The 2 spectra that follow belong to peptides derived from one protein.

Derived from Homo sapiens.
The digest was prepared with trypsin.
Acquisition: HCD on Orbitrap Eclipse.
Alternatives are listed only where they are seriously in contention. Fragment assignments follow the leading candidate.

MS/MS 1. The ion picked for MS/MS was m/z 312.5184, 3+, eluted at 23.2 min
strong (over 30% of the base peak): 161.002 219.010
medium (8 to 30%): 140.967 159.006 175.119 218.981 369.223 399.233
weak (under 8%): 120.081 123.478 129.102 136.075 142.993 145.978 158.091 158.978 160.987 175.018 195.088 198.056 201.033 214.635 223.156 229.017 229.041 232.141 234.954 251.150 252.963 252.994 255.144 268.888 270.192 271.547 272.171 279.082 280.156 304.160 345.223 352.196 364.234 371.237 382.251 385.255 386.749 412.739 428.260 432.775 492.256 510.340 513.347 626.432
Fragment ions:
m/z 175.12: y1
m/z 272.17: y2
m/z 369.22: y3
m/z 270.19: b2
m/z 399.23: b3
m/z 158.09: y1-17
m/z 255.14: y2-17
m/z 352.20: y3-17
m/z 371.24: a3
Sequence: RLEPAPPR
Assignment confidence: 95%

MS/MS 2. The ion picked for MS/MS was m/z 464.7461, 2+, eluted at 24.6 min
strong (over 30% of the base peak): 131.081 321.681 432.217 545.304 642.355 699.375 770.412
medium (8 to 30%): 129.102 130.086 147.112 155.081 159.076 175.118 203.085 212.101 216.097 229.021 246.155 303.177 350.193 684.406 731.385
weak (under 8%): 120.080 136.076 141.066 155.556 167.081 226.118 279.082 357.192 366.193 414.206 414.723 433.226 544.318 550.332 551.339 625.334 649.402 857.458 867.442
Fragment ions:
m/z 175.12: y1
m/z 303.18: y2
m/z 432.22: y3
m/z 545.30: y4
m/z 642.36: y5
m/z 321.68: y5^2
m/z 699.38: y6
m/z 350.19: y6^2
m/z 770.41: y7
m/z 159.08: b2
m/z 414.21: y3-18
m/z 625.33: y5-17
m/z 141.07: b2-18
m/z 212.10: b3-18
m/z 131.08: a2
m/z 155.08: GP internal
m/z 216.10: SAG internal
m/z 226.12: AGP internal
Sequence: ASAGPLEQR
Assignment confidence: 99%

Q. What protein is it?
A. Serine/threonine-protein kinase LMTK3 (LMTK3, Q96Q04).

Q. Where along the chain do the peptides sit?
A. ASAGPLEQR (168-176), RLEPAPPR (1160-1167).

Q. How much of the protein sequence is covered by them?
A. The covered part amounts to 17 of 1460 residues (1%).